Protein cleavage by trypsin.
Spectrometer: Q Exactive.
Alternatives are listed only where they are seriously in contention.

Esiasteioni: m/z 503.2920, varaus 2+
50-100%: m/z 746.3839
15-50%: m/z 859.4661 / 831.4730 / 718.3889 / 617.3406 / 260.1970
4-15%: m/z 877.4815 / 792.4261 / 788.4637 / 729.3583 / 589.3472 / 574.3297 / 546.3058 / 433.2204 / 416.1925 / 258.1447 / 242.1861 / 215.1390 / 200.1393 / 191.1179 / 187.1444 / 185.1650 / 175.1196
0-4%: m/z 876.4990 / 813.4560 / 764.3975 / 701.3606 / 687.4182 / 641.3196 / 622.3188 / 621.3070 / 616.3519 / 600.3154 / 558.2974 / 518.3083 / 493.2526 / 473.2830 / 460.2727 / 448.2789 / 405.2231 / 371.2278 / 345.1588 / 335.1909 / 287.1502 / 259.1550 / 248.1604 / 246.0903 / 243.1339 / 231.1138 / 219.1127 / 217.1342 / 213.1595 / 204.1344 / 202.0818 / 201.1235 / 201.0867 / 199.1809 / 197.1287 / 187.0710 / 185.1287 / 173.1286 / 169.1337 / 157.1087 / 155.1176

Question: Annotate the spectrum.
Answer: 260.1970 y2, 460.2727 y4, 433.2204 b3, 546.3058 b4, 617.3406 b5, 746.3839 b6, 859.4661 b7, 242.1861 y2-H2O, 371.2278 y3-H2O, 287.1502 b2-NH3, 416.1925 b3-NH3, 600.3154 b5-NH3, 729.3583 b6-NH3, 405.2231 a3, 518.3083 a4, 589.3472 a5, 718.3889 a6, 831.4730 a7, 185.1287 LA internal, 201.0867 AE internal, 215.1390 EL-CO internal, 243.1339 EL internal

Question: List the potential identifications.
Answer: RFELAELK
Certainty: 0.98